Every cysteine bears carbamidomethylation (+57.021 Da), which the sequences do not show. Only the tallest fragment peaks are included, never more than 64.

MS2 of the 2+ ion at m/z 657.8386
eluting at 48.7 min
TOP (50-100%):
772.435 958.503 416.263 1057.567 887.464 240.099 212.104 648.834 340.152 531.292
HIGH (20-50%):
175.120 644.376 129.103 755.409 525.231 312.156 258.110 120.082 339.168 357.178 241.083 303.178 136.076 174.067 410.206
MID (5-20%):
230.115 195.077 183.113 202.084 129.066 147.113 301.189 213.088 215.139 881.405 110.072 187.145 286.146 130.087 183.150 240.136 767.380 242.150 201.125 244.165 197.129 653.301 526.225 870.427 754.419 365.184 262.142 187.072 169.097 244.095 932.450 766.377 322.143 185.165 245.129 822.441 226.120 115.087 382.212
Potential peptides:
  QEVADQLDLQR: 99%
PTMs: none
Molecular formula: C54H91N17O21
Precursor mass error: +3.9 ppm
Protein's organism: Homo sapiens
Order not shown by the fragments: Q1-E2
Peak annotations:
- y1, 175.12
- internal AD, 187.07
- a2, 230.12
- b2-H2O, 240.10
- b2-NH3, 241.08
- internal QL, 242.15
- internal DQ, 244.10
- b2, 258.11
- y2, 303.18
- b3-H2O, 339.17
- b3-NH3, 340.15
- b3, 357.18
- b4-H2O, 410.21
- y3, 416.26
- b5-H2O, 525.23
- y4, 531.29
- y5, 644.38
- parent-H2O++, 648.83
- y6-H2O, 754.42
- y6-NH3, 755.41
- b7-H2O, 766.38
- y6, 772.44
- y7-NH3, 870.43
- b8-H2O, 881.41
- y7, 887.46
- y8, 958.50
- y9, 1057.57

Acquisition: Sample origin: Homo sapiens. Ions fragmented via HCD.